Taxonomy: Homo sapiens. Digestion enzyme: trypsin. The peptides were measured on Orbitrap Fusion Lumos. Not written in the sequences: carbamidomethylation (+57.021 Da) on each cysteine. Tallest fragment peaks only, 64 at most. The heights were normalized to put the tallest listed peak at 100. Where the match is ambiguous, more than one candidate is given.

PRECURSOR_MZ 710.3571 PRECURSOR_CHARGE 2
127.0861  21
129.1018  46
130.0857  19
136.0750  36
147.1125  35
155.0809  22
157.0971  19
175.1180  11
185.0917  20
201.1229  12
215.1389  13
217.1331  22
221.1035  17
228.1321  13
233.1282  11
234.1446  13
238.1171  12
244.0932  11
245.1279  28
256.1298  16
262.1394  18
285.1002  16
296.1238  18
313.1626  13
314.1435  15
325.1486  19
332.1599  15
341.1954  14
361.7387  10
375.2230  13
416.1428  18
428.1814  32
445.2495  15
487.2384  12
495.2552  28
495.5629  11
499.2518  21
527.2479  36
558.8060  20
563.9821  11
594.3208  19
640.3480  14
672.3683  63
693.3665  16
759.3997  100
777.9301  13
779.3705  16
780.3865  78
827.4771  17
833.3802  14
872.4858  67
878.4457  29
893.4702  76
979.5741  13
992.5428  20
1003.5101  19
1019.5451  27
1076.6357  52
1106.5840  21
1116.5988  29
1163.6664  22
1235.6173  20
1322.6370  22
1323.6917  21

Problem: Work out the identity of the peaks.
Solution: 147.1125: y1, 495.2552: y5, 594.3208: y6, 780.3865: y8, 893.4702: y9, 992.5428: y10, 1106.5840: y11, 1235.6173: y12, 1322.6370: y13, 185.0917: b2, 428.1814: b4, 527.2479: b5, 129.1018: y1-H2O, 130.0857: y1-NH3, 296.1238: b3-H2O, 157.0971: a2, 499.2518: a5

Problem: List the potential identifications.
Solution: PSENVLGEVGSGFK
P(correct): 0.99